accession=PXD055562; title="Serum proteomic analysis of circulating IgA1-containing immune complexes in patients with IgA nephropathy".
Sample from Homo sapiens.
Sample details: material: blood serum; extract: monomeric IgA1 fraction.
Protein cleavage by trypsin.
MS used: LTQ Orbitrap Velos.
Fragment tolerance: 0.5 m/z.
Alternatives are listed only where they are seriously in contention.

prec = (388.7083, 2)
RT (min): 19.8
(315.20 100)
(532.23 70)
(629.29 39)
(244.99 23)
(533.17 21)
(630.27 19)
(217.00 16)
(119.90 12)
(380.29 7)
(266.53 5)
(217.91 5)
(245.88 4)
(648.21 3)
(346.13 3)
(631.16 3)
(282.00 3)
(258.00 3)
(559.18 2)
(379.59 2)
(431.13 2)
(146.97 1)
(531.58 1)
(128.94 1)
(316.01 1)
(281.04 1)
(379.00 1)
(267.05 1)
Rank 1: QSVCALR
Conf.: 80%
Lower-ranked matches: n/a
Measured neutral mass: 775.402 Da
Fragment ions:
mz,ion
315.20,b(3)+
648.21,y(6)+